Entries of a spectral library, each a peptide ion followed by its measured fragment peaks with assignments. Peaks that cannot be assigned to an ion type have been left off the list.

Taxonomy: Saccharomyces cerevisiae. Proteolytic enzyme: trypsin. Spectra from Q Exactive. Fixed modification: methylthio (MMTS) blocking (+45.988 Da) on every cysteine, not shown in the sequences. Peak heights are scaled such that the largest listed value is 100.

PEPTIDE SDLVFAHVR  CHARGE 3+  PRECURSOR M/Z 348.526
- 86.097|100 = imm L/I
- 110.071|13 = imm H
- 112.087|5 = imm R-NH3
- 120.081|71 = imm F
- 158.092|5 = y1-NH3
- 175.071|8 = a2
- 175.118|26 = y1
- 185.164|11 = int(LV-CO)
- 201.123|12 = int(DL-CO)
- 203.065|9 = b2
- 206.126|7 = y3^2
- 213.159|5 = int(LV)
- 219.149|7 = int(VF-CO)
- 229.117|7 = int(DL)
- 241.644|2 = y4^2
- 247.144|2 = int(VF)
- 274.185|6 = y2
- 315.178|7 = y5^2
- 356.171|3 = int(FAH)
- 364.713|3 = y6^2
- 411.245|9 = y3
- 482.283|22 = y4
- 629.349|36 = y5
- 728.411|7 = y6
Est. probability: 99%

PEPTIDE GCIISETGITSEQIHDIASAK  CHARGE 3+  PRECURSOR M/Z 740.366
- 187.144|7 = int(IT-CO)
- 197.128|8 = int(IT-H2O)
- 199.180|25 = int(II-CO)
- 201.123|16 = y2-NH3
- 207.026|31 = b2
- 215.138|7 = int(IT)
- 217.082|18 = int(SE)
- 227.176|7 = int(II)
- 272.160|10 = int(TGI)
- 305.180|34 = y3
- 320.109|100 = b3
- 375.149|18 = int(SETG)
- 376.218|26 = y4
- 604.325|26 = y6
- 650.328|21 = y12^2
- 735.378|21 = y14^2
- 785.904|19 = y15^2
- 841.422|6 = y16-H2O^2
- 850.421|7 = y16^2
- 854.469|23 = y8
- 893.945|17 = y17^2
- 982.519|18 = y9
- 1111.572|18 = y10
- 1198.603|48 = y11
- 1299.651|78 = y12
Est. probability: 90%